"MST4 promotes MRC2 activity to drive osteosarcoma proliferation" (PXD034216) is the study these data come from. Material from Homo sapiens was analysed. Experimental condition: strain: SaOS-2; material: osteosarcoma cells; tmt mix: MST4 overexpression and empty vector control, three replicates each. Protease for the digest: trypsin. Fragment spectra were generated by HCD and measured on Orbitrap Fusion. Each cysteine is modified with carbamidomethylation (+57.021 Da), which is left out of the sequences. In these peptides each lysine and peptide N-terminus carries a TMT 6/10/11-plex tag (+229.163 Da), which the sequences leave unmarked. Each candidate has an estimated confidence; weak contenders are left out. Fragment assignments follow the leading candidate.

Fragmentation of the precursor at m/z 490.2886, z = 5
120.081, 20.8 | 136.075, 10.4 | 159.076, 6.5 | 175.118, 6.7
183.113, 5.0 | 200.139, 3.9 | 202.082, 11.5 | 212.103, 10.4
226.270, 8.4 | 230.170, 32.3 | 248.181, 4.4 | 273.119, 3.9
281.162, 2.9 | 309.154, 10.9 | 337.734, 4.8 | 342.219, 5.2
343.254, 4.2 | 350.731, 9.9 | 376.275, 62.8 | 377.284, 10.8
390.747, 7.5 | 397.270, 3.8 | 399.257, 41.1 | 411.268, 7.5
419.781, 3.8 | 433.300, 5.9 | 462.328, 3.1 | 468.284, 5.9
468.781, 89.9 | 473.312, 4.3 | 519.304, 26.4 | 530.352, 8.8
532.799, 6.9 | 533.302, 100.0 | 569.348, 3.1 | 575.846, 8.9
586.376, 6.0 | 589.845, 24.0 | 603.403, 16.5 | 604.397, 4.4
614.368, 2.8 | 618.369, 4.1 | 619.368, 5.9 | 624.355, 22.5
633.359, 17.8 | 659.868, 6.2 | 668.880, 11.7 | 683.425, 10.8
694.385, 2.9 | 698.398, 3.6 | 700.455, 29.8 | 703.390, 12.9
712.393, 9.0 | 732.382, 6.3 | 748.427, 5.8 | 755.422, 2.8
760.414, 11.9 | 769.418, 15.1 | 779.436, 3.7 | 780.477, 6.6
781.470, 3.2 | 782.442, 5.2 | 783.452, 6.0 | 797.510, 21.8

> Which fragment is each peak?
376.275 y1 | 603.403 y3 | 700.455 y4 | 350.731 y4^2 | 797.510 y5 | 399.257 y5^2 | 337.734 b2^2 | 411.268 b3^2 | 468.781 b4^2 | 533.302 b5^2 | 589.845 b6^2 | 633.359 b7^2 | 668.880 b8^2 | 712.393 b9^2 | 769.418 b10^2 | 586.376 y3-NH3 | 683.425 y4-NH3 | 342.219 y4-NH3^2 | 780.477 y5-NH3 | 390.747 y5-NH3^2 | 624.355 b7-H2O^2 | 659.868 b8-H2O^2 | 703.390 b9-H2O^2 | 760.414 b10-H2O^2 | 159.076 int(SA) | 202.082 int(SN) | 212.103 int(PN) | 273.119 int(ASN) | 309.154 int(PPN) | 120.081 immonium F | 230.170 whole tag

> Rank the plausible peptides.
#1 SKFDELSASNLPPNLK, 99%

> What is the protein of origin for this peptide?
Large ribosomal subunit protein mL50 (MRPL50, Q8N5N7), residues 138 to 153.

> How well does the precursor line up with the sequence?
We calculate m/z 490.2881, so the error is +1.1 ppm.

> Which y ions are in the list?
y1, y3, y4 and y5.